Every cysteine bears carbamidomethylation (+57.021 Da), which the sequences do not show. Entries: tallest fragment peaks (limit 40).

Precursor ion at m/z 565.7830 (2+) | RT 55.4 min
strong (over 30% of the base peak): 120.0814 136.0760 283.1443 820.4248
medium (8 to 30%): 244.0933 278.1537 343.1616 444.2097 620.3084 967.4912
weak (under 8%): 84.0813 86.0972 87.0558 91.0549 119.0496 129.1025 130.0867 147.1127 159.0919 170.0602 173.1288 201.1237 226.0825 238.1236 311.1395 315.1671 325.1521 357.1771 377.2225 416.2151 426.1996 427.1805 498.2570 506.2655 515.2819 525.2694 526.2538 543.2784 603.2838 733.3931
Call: YFSLNEVMK (confident, 99%)
Mods: none | Explained intensity: 90% | Bond coverage: 8 of 8 | Protein: 4-phosphoerythronate dehydrogenase (pdxB, A0A0B7GYK1)
Matched peaks: Imm-K-NH3 at 84.0813; Imm-L/I at 86.0972; Imm-N at 87.0558; Imm-F at 120.0814; y1-H2O at 129.1025; y1-NH3 at 130.0867; Imm-Y at 136.0760; y1 at 147.1127; int(SL-CO) at 173.1288; int(SL) at 201.1237; int(NE-H2O) at 226.0825; int(NE) at 244.0933; y2 at 278.1537; a2 at 283.1443; b2 at 311.1395; int(SLN) at 315.1671; int(NEV-H2O) at 325.1521; int(NEV) at 343.1616; int(LNE) at 357.1771; y3 at 377.2225; int(SLNE) at 444.2097; y4 at 506.2655; y5-NH3 at 603.2838; y5 at 620.3084; y6 at 733.3931; y7 at 820.4248; y8 at 967.4912

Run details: Comparative genomics of bovine digital dermatitis treponemes, human treponemes and a bovine gastrointestinal treponeme, supported by shotgun proteomics of the sequenced strains grown in routine culture. Proteomes were used to confirm expression of genes unique to bovine strains, such as the phosphate utilisation cluster and the mannuronic acid sugar pathway. Digestion of the proteins employed trypsin. Recorded on Q Exactive.